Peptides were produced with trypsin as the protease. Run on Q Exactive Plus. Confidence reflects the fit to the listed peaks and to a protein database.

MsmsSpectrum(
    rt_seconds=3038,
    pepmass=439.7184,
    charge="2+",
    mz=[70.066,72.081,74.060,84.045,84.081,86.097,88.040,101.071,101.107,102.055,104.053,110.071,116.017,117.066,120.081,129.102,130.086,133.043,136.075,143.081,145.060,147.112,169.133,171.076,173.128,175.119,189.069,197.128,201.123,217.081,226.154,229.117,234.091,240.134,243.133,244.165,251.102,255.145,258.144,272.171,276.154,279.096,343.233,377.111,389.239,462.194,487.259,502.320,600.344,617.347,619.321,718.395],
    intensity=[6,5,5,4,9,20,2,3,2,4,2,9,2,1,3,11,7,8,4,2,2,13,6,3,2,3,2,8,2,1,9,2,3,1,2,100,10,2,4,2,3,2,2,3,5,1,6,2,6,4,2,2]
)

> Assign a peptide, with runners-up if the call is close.
- C(+57.02)TDILEK (firm)

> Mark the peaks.
74.060 [Imm-T], 84.045 [Imm-E-H2O], 84.081 [Imm-K-NH3], 86.097 [Imm-L/I], 88.040 [Imm-D], 101.107 [Imm-K], 102.055 [Imm-E], 129.102 [y1-H2O], 130.086 [y1-NH3], 133.043 [a1], 147.112 [y1], 234.091 [a2], 258.144 [y2-H2O], 276.154 [y2], 377.111 [b3], 389.239 [y3], 502.320 [y4], 617.347 [y5], 718.395 [y6]